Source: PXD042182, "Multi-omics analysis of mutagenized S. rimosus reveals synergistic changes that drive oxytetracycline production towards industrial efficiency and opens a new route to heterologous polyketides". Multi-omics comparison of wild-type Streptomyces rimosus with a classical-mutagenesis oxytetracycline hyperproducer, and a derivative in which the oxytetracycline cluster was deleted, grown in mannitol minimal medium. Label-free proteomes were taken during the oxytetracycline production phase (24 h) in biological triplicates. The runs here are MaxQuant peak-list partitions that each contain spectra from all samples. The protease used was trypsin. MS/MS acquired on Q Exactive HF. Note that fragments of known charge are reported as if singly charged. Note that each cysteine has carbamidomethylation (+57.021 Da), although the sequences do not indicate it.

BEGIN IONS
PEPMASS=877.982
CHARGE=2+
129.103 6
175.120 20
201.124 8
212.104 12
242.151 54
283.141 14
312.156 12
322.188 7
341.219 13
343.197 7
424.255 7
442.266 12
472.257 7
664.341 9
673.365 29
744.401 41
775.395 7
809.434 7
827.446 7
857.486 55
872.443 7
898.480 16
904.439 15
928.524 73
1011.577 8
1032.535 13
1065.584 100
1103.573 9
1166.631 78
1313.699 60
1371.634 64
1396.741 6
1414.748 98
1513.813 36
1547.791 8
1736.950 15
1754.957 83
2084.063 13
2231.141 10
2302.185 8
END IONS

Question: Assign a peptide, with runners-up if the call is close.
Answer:
  GAIVTFTHALAGQLAER (prob. 0.99)

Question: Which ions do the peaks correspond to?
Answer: 175.12 is y1 | 201.12 is int(VT) | 242.15 is b3 | 322.19 is int(HAL) | 341.22 is b4 | 424.26 is b5-H2O | 442.27 is b5 | 673.37 is y6 | 744.40 is y7 | 809.43 is b8-H2O | 827.45 is b8 | 857.49 is y8 | 898.48 is b9 | 928.52 is y9 | 1065.58 is y10 | 1166.63 is y11 | 1313.70 is y12 | 1396.74 is y13-H2O | 1414.75 is y13 | 1513.81 is y14 | 1754.96 is precursor

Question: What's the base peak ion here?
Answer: The ion y10 gives the peak at m/z 1065.584; it corresponds to the last 10 residues (HALAGQLAER), charge 1+.

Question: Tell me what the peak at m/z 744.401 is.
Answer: m/z 744.401 is assigned as y7, that is, the last 7 residues (AGQLAER), charge 1+.